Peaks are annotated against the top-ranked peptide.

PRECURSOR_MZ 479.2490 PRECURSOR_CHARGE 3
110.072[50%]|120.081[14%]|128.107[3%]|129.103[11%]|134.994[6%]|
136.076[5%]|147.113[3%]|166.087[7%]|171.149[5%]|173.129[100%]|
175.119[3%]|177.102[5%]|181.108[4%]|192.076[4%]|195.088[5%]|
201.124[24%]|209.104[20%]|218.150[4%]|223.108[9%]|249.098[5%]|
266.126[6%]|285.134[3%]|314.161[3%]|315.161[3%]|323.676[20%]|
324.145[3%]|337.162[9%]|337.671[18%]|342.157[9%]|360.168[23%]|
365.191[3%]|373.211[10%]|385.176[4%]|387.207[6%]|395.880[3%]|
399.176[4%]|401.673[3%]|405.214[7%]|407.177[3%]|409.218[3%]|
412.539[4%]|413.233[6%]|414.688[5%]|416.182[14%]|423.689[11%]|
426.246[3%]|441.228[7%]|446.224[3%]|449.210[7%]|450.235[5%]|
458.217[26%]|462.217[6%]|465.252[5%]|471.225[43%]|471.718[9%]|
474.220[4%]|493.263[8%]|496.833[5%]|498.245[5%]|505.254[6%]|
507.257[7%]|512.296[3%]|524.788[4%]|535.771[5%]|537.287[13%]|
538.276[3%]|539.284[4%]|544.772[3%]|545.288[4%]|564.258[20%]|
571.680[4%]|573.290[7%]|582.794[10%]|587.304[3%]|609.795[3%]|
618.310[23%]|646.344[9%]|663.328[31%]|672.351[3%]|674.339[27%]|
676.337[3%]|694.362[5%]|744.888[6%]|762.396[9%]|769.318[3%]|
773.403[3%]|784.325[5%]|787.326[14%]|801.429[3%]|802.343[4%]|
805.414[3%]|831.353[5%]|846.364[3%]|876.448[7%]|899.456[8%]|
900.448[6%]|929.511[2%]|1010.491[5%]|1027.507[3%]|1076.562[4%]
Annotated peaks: 166.087 = y1 +F; 223.108 = y2 +G; 360.168 = y3 +H; 564.258 = y5 +GF; 663.328 = y6 +V; 762.396 = y7 +V; 899.456 = y8 +H; 450.235 = y8++; 1027.507 = y9 +Q; 582.794 = y10++ +H; 618.310 = y11++ +A; 412.539 = y11+++; 201.124 = b2 +SL; 409.218 = b4 +AH; 674.339 = b6 +QH; 337.671 = b6++; 773.403 = b7 +V; 387.207 = b7++; 465.252 = b9++ +VG; 1076.562 = b10 +F; 342.157 = y3-H2O; 1010.491 = y9-NH3; 609.795 = y11-NH3++; 173.129 = a2; 646.344 = a6; 181.108 = int AH-CO; 195.088 = int HG; 209.104 = int AH; 266.126 = int HQ; 285.134 = int FH; 337.162 = int AHQ; 399.176 = int GFHG; 441.228 = int VGFH; 474.220 = int AHQH; 110.072 = immonium H; 120.081 = immonium F
Proposed peptide: SLAHQHVVGFHGF, firm
PTMs: none
Molecular formula: C67H94N20O16
Precursor mass error: +6.6 ppm
Share of listed intensity explained: 55%
From protein: Serine/threonine-protein kinase PLK1 (PLK1, P53350)
Protein positions: 107-119
Taxon: Homo sapiens
Observed mass: 1434.725 Da

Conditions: Organism of origin: Homo sapiens. Fragmentation used: HCD.